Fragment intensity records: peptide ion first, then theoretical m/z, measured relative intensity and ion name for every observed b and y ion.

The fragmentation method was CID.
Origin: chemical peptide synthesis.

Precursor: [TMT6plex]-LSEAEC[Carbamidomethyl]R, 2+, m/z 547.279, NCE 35
175.12  4 y1
335.15  75 y2
343.25  11 b1
376.16  5 y6(2+)
430.29  6 b2
464.19  2 y3
535.23  20 y4
559.33  23 b3
630.37  17 b4
664.27  3 y5
751.30  20 y6
759.41  100 b5
919.44  11 b6

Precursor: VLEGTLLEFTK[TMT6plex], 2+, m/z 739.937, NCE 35
376.28  87 y1
477.32  100 y2
490.30  13 y6(2+)
500.27  14 b5
569.34  7 y8(2+)
613.36  22 b6
624.39  45 y3
633.86  18 y9(2+)
753.43  83 y4
855.48  39 b8
866.52  48 y5
979.60  20 y6
1002.55  30 b9
1103.60  25 b10
1137.67  4 y8

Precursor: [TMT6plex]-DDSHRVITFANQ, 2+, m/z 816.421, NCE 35
261.12  1 y2
332.16  1 y3
345.20  13 b1
460.22  33 b2
470.25  4 b6(2+)
479.22  2 y4
526.79  6 b7(2+)
547.26  4 b3
577.31  6 b8(2+)
580.27  3 y5
644.33  2 y11(2+)
650.85  20 b9(2+)
684.32  4 b4
686.36  27 b10(2+)
693.36  2 y6
743.39  100 b11(2+)
792.43  3 y7
840.42  4 b5
939.48  4 b6
948.53  3 y8
1052.57  10 b7
1085.59  4 y9
1153.62  1 b8
1172.62  33 y10
1287.64  12 y11
1300.68  3 b9
1371.72  5 b10
1485.76  2 b11

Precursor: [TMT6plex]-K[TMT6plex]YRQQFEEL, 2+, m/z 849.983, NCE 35
517.83  4 b4(2+)
581.86  7 b5(2+)
587.43  6 b1
655.39  9 b6(2+)
719.91  60 b7(2+)
750.49  3 b2
784.44  75 b8(2+)
793.37  100 y6
906.59  4 b3
949.47  3 y7
1034.65  2 b4
1112.54  8 y8
1162.71  1 b5

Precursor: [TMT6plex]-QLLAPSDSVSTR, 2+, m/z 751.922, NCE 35
358.23  40 b1
363.20  2 y3
376.18  2 y7(2+)
462.27  2 y4
471.31  41 b2
549.30  100 y5
584.40  61 b3
655.43  71 b4
664.33  2 y6
839.52  2 b6
848.41  65 y8
919.45  47 y9
954.55  56 b7
1032.53  35 y10
1041.58  5 b8
1140.65  5 b9
1145.62  29 y11
1227.68  2 b10
1328.73  3 b11

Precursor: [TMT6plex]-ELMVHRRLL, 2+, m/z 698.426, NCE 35
359.21  27 b1
397.26  2 y6(2+)
401.29  18 y3
420.24  2 b5(2+)
462.78  16 y7(2+)
472.30  14 b2
498.29  9 b6(2+)
519.32  88 y8(2+)
557.39  6 y4
576.34  46 b7(2+)
603.34  39 b3
632.88  100 b8(2+)
702.41  18 b4
793.52  5 y6
839.46  14 b5
924.56  7 y7
995.57  15 b6
1037.64  19 y8

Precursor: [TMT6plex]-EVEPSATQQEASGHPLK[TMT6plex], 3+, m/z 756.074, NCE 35
359.21  5 b1
362.24  4 y4(2+)
376.28  17 y1
390.75  1 y5(2+)
434.27  2 y6(2+)
458.28  6 b2
469.78  4 y7(2+)
489.36  6 y2
534.31  1 y8(2+)
586.41  100 y3
587.32  50 b3
598.34  2 y9(2+)
684.38  2 b4
712.89  3 y11(2+)
723.47  10 y4
771.41  5 b5
780.49  10 y5
791.92  1 y13(2+)
840.90  36 b14(2+)
842.45  15 b6
867.52  10 y6
889.43  2 b15(2+)
904.97  3 y15(2+)
938.56  8 y7
943.49  8 b7
945.97  8 b16(2+)
954.50  6 y16(2+)
1067.60  4 y8
1071.55  8 b8
1195.66  1 y9
1199.61  3 b9
1328.65  4 b10
1399.69  4 b11
1486.72  3 b12
1543.74  7 b13

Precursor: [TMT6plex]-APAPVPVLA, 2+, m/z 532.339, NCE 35
203.14  9 y2
399.26  83 y4
469.30  7 b3
595.38  7 y6
665.42  100 b5
666.42  26 y7
861.54  24 b7

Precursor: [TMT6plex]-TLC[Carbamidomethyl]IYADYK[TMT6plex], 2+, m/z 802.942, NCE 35
331.22  19 b1
376.28  100 y1
444.30  17 b2
539.34  97 y2
604.33  18 b3
654.37  10 y3
717.42  17 b4
725.40  22 y4
880.48  14 b5
888.47  24 y5
951.52  9 b6
1001.55  9 y6
1066.54  85 b7
1161.58  16 y7
1229.61  98 b8
1274.67  32 y8

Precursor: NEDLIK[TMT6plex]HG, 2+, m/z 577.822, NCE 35
213.10  31 y2
244.09  25 b2
342.22  17 y4(2+)
359.12  37 b3
398.77  39 y5(2+)
456.28  74 y6(2+)
471.78  9 b6(2+)
472.20  55 b4
520.80  14 y7(2+)
540.31  97 b7(2+)
570.36  100 y3
585.29  7 b5
683.44  50 y4
796.52  14 y5
911.55  12 y6
942.55  69 b6

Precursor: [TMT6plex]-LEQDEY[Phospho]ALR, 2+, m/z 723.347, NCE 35
288.20  3 y2
343.25  20 b1
359.24  3 y3
472.30  40 b2
487.70  2 y7(2+)
600.36  20 b3
602.27  31 y4
715.38  100 b4
731.31  32 y5
844.42  36 b5
846.34  18 y6
1087.45  14 b6
1103.44  10 y8
1158.49  26 b7
1271.58  35 b8